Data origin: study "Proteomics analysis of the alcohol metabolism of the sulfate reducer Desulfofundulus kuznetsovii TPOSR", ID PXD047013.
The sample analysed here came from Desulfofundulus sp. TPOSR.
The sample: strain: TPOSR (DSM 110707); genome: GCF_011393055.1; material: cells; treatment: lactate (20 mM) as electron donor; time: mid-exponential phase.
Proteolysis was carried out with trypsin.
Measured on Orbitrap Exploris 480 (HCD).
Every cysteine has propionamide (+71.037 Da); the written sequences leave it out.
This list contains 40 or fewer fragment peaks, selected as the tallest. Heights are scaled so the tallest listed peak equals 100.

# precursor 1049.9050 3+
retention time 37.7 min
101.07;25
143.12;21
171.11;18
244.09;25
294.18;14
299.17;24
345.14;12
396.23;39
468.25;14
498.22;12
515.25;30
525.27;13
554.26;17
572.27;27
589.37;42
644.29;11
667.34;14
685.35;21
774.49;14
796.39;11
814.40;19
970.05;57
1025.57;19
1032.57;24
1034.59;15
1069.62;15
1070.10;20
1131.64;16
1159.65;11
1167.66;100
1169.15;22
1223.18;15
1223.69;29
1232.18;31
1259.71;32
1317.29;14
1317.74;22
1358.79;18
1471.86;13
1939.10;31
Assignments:
y2: 294.18
y5: 589.37
y7: 774.49
y9: 1032.57
y10: 1131.64
y11: 1259.71
y13: 1471.86
y17: 1939.10
y17++: 970.05
y21++: 1167.66
y22++: 1232.18
b2: 171.11
b3: 299.17
b5: 515.25
b6: 572.27
b7: 685.35
b8: 814.40
y18-NH3++: 1025.57
y22-H2O++: 1223.18
b5-NH3: 498.22
b6-H2O: 554.26
b7-H2O: 667.34
b8-H2O: 796.39
a2: 143.12
internal QD: 244.09
internal QDT: 345.14
internal PVAQ: 396.23
internal PQLE: 468.25
Q immonium: 101.07
y22-H2O++ isotope: 1223.69
Rank 1: AVQDTGIEPVAQPQLELVQVEEGKPVVFK (99%)
PTMs: none
Theoretical neutral mass: 3146.6863 Da
Backbone bonds with an ion: 14 of 28
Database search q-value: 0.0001
Protein: Trigger factor (tig, A0A1M6IYP4)
Position in protein: 79-107
Residues whose order the peaks leave open: A1-V2, D4-T5, P9-Q12, P13-E16, L17-V18, G23-K24, P25-V27, F28-K29